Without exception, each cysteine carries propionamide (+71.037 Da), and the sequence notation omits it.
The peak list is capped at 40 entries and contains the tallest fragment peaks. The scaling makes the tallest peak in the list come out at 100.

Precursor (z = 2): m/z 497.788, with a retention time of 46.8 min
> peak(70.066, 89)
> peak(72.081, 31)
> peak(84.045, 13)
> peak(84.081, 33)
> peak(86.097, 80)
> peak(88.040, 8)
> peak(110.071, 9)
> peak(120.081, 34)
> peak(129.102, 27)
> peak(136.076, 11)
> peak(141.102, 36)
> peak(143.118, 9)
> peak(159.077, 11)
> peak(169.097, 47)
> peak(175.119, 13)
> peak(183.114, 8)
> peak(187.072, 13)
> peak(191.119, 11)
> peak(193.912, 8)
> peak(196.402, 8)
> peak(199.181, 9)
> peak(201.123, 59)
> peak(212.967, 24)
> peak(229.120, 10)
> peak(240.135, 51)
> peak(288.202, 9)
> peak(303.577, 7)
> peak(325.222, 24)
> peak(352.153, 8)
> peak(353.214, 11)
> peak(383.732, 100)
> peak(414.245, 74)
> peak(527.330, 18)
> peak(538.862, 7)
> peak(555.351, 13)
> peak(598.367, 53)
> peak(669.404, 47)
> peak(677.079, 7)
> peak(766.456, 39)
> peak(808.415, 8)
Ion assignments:
y1	175.12
y4	414.25
y5	527.33
y6	598.37
y7	669.40
y8	766.46
y8^2+	383.73
b2	229.12
a1	88.04
a2	201.12
internal-PA-CO	141.10
internal-PA	169.10
internal-PAA	240.14
Imm-P	70.07
Imm-L/I	86.10
Ranking:
  DIPAALPAAR, probability 99%
Molecular formula: C44H75N13O13; Calculated mass: 993.5607 Da; Explained intensity: 67%; Cleavages seen: 6 of 9; Protein match: Protein YIPF3 (YIPF3, Q0VC12); Protein positions: 318-327; Organism: Bos taurus; Order not fixed by the main ion series: D1-I2, P7-A9

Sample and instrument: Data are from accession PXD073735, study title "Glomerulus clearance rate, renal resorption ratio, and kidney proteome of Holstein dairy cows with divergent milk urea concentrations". Sample species: Bos taurus. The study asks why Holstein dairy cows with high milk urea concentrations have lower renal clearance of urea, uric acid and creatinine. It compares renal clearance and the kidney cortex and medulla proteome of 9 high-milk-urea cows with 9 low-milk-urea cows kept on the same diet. Sample conditions: strain: German Holstein; material: kidney cortex and medulla; medium: total mixed ration, 15% crude protein. Protease used: trypsin. Data were collected on Q Exactive HF.